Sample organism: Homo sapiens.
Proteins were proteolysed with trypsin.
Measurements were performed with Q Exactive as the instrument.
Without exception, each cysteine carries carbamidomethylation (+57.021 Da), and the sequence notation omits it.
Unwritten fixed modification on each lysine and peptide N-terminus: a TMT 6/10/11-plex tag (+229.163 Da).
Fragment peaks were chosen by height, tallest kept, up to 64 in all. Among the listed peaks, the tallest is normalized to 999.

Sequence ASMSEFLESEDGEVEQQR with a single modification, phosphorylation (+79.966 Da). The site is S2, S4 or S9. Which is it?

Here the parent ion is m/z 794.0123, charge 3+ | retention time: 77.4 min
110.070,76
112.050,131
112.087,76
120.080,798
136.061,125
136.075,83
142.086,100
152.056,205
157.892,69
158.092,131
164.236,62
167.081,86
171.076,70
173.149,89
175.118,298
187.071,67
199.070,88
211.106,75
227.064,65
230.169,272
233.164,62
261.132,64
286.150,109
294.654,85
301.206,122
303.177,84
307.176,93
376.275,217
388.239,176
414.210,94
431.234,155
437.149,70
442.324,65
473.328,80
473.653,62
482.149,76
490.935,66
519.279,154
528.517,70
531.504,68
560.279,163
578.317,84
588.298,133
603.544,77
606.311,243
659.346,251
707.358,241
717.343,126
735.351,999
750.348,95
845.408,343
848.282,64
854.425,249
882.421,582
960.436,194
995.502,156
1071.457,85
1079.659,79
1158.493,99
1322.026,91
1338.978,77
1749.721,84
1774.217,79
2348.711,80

Answer: S9 (ASMSEFLES[Phospho]EDGEVEQQR). Fits S9, not S4: b4 at 606.311, b5 at 735.351 and b6 at 882.421. Placement on S9 fits b4 at 606.311, b5 at 735.351 and b6 at 882.421; placement on S2 does not.

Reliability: 0.99
Fragment assignments: 112.09 immonium R-NH3 | 120.08 immonium F | 158.09 y1-NH3 | 175.12 y1 | 187.07 int. GE | 230.17 intact tag | 286.15 y2-NH3 | 301.21 b1 | 303.18 y2 | 388.24 b2 | 414.21 y3-NH3 | 431.23 y3 | 519.28 b3 | 560.28 y4 | 578.32 a4 | 588.30 b4-H2O | 606.31 b4 | 659.35 y5 | 707.36 a5 | 717.34 b5-H2O | 735.35 b5 | 845.41 y7 | 854.43 a6 | 882.42 b6 | 960.44 y8 | 995.50 b7 | 1158.49 y10-H3PO4